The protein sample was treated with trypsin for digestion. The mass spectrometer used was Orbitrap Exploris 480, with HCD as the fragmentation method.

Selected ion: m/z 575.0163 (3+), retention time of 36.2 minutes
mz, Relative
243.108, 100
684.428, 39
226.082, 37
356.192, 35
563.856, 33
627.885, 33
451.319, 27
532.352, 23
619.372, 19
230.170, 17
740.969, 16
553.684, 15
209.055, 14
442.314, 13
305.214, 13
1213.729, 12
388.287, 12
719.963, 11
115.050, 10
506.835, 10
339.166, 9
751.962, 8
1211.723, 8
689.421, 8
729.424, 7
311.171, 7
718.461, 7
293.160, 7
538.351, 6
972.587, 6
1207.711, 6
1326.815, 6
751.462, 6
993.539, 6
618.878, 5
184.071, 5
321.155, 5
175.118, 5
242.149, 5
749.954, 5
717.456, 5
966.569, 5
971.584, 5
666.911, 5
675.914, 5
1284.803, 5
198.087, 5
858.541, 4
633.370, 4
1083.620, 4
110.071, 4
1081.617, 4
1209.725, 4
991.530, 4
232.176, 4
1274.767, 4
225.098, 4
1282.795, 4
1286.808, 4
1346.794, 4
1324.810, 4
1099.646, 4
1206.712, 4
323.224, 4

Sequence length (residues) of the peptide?
The peptide is 9 residues long.

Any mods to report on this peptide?
Yes (a TMTpro tag on K8 and a TMTpro tag on K9).

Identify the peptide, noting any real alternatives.
NQILQNEK[+304.2071]K[+304.2071]
Confidence in the match: secure

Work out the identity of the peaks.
{"b2": 243.11, "y6++": 684.43, "b2-NH3": 226.08, "b3": 356.19, "y4++": 563.86, "y5++": 627.89, "y1": 451.32, "y5-NH3++": 619.37, "y7++": 740.97, "y2++": 442.31, "whole tag": 305.21, "y3++": 506.84, "b3-NH3": 339.17, "y5-H2O++": 618.88, "QI internal": 242.15, "y6-NH3++": 675.91, "b2-H2O": 225.10}

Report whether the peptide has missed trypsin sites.
The peptide has 1, after K8.